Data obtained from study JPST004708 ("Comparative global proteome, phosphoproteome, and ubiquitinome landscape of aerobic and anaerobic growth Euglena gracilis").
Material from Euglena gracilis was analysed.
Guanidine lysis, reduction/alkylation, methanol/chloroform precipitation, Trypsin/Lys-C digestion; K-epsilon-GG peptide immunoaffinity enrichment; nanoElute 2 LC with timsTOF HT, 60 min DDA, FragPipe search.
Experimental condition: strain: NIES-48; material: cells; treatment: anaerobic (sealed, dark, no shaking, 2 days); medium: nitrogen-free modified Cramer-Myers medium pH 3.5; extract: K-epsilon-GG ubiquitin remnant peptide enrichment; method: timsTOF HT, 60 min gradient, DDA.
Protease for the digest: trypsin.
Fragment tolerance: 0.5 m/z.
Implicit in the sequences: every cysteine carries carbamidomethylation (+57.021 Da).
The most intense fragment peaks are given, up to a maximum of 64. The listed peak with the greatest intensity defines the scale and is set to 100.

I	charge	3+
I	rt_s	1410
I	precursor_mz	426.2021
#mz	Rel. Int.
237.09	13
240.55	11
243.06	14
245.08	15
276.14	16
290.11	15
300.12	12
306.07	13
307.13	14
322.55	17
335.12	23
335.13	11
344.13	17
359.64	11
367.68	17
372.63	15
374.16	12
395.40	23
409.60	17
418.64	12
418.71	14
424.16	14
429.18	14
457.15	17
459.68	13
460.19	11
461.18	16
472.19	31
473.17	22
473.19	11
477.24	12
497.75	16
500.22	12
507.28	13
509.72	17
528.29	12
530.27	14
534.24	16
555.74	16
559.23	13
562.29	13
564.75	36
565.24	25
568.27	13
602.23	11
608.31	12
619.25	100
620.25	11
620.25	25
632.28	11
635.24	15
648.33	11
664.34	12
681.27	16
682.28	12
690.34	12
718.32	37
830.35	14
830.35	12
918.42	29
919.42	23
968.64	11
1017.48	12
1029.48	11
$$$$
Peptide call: MQVAEVFHCR
Match probability: 0.99
Also possible: none
Mods: only the fixed ones
Elemental formula: C54H85N17O15S2
Theoretical neutral mass: 1275.5852 Da
Precursor error: -0.6 ppm
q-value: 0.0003
Neutral mass: 1275.584 Da
Order taken from the database: M1-Q2, C9-R10
Fragment ions:
243.06 b2-NH3
335.12 y2
359.64 y5++
424.16 y6++
459.68 y7++
472.19 y3
509.72 y8++
559.23 b5
564.75 y9-H2O++ or y9-NH3++
602.23 y4-NH3
619.25 y4
620.25 y4 13C
718.32 y5
918.42 y7
1017.48 y8